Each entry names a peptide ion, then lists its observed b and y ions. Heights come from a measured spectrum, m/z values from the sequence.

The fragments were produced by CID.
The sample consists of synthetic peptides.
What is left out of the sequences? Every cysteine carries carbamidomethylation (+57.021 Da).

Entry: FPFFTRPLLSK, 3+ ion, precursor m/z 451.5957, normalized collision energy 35
245.128	8	b2
392.197	2	b3
398.711	4	b6 2+
407.761	7	y7 2+
481.295	11	y8 2+
539.265	1	b4
554.829	66	y9 2+
557.366	3	y5
560.321	2	b9 2+
603.837	100	b10 2+

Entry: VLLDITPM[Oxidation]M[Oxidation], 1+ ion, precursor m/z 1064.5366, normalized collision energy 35
313.089	2	y2
410.141	100	y3
511.189	29	y4
624.273	3	y5
655.403	5	b6
739.300	3	y6
752.455	1	b7
852.384	5	y7
899.491	7	b8

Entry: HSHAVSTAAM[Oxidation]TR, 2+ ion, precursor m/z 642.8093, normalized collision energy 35
225.098	26	b2
276.167	2	y2
360.675	3	b7 2+
362.157	7	b3
423.202	5	y3
433.194	7	b4
494.239	14	y4
505.230	3	b10 2+
530.764	100	y10 2+
532.263	24	b5
555.753	16	b11 2+
565.276	72	y5
574.280	86	y11 2+
619.295	10	b6
666.324	13	y6
720.342	9	b7
753.356	51	y7
791.379	2	b8
852.424	53	y8
862.417	14	b9
923.461	51	y9
1060.520	81	y10